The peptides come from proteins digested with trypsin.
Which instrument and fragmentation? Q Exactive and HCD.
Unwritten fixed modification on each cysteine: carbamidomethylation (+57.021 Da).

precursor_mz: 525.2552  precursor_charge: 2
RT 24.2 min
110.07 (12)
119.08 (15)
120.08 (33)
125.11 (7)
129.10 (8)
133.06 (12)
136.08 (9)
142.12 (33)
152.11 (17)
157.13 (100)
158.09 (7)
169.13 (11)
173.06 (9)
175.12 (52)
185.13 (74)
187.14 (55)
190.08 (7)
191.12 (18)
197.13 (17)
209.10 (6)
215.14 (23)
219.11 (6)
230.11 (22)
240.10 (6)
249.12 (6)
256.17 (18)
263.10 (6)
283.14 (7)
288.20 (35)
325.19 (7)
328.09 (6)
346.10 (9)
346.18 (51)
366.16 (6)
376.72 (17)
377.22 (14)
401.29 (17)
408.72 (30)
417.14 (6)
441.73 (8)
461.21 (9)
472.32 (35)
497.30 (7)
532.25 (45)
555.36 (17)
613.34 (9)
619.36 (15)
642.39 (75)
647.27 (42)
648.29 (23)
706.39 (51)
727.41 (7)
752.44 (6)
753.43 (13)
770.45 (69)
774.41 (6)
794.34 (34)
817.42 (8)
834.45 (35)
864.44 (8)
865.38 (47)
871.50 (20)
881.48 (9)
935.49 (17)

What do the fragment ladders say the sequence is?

The precursor sits at m/z 525.2552 with charge 2+, so the neutral mass is 1048.496 Da.

Start at 19.018 (water plus a proton) and follow the y series from the C-terminus:
y1 175.12: +156.10 = R
y3 346.18: +171.06 = a gap that fits G + N (order open)
y4 461.21: +115.03 = D
y5 532.25: +71.04 = A
y6 647.27: +115.02 = D
y7 794.34: +147.07 = F
y8 865.38: +71.04 = A
From: last y ion; to: whole peptide (MH+); difference: 184.12 = a gap that fits A + L/I (order open)

Reading from the N-terminal end, the b series starts at a proton (1.007):
b2 185.13: +184.12 = a gap that fits A + L/I (order open)
b3 256.17: +71.04 = A

Sequence with mass gaps: [184.12]AFDAD[171.06]R.

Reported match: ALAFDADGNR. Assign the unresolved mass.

184.12 = AL (calculated 184.121)
171.06 = GN (calculated 171.064)
Whole peptide: calculated 1048.494 Da, measured 1048.496.

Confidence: high, 99%
Fragment ions:
| m/z | ion |
|---|---|
| 175.12 | y1 |
| 346.18 | y3 |
| 461.21 | y4 |
| 532.25 | y5 |
| 647.27 | y6 |
| 794.34 | y7 |
| 865.38 | y8 |
| 185.13 | b2 |
| 256.17 | b3 |
| 158.09 | y1-NH3 |
| 157.13 | a2 |
| 120.08 | immonium F |